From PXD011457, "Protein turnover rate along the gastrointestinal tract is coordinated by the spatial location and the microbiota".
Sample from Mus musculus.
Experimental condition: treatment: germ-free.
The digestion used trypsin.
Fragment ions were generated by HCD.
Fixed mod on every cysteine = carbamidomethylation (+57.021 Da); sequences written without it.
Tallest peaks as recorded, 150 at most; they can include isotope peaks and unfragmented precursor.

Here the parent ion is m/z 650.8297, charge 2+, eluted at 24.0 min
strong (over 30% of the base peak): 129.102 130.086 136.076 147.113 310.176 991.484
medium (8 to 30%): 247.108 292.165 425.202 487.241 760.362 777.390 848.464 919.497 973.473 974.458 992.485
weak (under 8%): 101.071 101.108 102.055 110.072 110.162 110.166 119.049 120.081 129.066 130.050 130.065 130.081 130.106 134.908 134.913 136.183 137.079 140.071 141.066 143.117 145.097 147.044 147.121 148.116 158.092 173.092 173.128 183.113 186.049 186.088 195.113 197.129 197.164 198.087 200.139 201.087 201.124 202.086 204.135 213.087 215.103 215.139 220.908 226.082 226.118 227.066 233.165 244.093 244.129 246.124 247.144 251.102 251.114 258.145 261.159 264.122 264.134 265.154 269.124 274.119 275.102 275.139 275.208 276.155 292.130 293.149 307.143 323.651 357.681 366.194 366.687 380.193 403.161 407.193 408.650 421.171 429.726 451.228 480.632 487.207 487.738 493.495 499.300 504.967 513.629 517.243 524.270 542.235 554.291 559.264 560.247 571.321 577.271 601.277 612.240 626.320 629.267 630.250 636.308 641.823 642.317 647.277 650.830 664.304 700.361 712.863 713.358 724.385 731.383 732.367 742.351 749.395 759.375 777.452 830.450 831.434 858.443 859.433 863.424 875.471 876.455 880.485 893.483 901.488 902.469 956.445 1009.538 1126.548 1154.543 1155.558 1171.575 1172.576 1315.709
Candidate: QYERSIVDYK - 99%
Modifications: none
Elemental formula: C58H89N15O19
Share of listed intensity explained: 75%
Measured neutral mass: 1299.645 Da
Ions assigned: b8 991.484, y2 310.176, y1-H2O 129.102, y1 147.113, imm. Y 136.076, y1-NH3 130.086, b8-NH3 974.458, b8-H2O 973.473, b8-H2O++ 487.241, a7 848.464, b6-NH3 760.362, b8 iso1 992.485, b6 777.390, y2-H2O 292.165, y3 425.202, b7 876.455, a1 101.071, a2 264.134, precursor++ 650.830, a6 749.395, b5-NH3 647.277, imm. E 102.055, internal SI 201.124, b9 1154.543, y2-NH3 293.149, b5 664.304, b4-NH3 560.247, imm. K 101.108, b4 577.271, b5-H2O++ 323.651, b6-H2O 759.375, b7-NH3 859.433, precursor-H2O++ 641.823, y4 524.270, y8 1009.538, internal SI-H2O 183.113, internal SI-CO 173.128, b2-H2O 274.119, y7 880.485, b7-H2O++ 429.726, b7-H2O 858.443, b2-NH3 275.102, a9 1126.548, b2 292.130, b3-H2O 403.161, b6-H2O++ 380.193, y3-H2O 407.193, y6 724.385, b8-H2O++ iso1 487.738, y1 iso1 148.116, a5 636.308, b4-H2O 559.264, b3 421.171, internal VD 215.103, imm. Y iso1 137.079